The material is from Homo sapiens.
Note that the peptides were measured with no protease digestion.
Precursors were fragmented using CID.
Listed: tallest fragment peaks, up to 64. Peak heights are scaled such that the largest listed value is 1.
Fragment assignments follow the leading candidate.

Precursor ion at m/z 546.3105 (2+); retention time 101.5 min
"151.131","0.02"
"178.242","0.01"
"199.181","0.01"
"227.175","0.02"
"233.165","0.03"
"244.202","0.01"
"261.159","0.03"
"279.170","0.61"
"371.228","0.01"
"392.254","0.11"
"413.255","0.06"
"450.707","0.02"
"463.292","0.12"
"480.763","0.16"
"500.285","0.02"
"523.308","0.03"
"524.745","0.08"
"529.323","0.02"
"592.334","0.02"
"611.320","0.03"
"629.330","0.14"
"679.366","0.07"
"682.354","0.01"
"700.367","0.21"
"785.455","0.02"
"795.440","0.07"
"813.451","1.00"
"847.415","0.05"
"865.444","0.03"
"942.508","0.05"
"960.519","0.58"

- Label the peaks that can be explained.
  279.170: y2 +FL
392.254: y3 +I
463.292: y4 +A
592.334: y5 +E
679.366: y6 +S
865.444: y7 +W
227.175: b2 +IL
413.255: b3 +W
500.285: b4 +S
629.330: b5 +E
700.367: b6 +A
813.451: b7 +I
960.519: b8 +F
261.159: y2-H2O
611.320: b5-H2O
682.354: b6-H2O
795.440: b7-H2O
942.508: b8-H2O
199.181: a2
785.455: a7

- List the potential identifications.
  ILWSEAIFL (0.99)

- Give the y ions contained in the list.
  y2, y3, y4, y5, y6 and y7.

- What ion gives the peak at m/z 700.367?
  m/z 700.367 is identified as b6, representing the first 6 residues (ILWSEA), charge 1+.